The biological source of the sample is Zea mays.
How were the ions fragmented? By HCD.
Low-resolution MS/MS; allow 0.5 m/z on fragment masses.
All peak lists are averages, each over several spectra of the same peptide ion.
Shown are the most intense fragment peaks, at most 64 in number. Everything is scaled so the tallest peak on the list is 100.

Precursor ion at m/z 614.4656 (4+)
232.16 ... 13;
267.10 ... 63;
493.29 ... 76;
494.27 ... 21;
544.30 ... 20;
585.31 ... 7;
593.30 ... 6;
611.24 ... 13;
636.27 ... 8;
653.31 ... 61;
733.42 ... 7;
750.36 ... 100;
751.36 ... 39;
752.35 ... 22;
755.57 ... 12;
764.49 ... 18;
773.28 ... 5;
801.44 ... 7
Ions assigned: 232.16 = y2 +GR, 493.29 = y4 +TC[Carbamidomethyl], 653.31 = y5 +C[Carbamidomethyl], 750.36 = y6 +P, 267.10 = b2 +EH, 585.31 = b10²⁺, 636.27 = y5-NH3, 733.42 = y6-NH3, 611.24 = b5-H2O, 494.27 = y4 iso1, 751.36 = y6 iso1
First choice: EHTTC[Carbamidomethyl]GC[Carbamidomethyl]GEHC[Carbamidomethyl]EC[Carbamidomethyl]SPC[Carbamidomethyl]TC[Carbamidomethyl]GR, probability 0.90
Chemical formula: C89H139N33O37S6
Theoretical neutral mass: 2453.8334 Da
Explained intensity: 82%
Bonds covered: 6 of 19
Protein's organism: Zea mays
Stretches of unproven order: E1-H2, T3-H10, C11-S14, T17-C18, G19-R20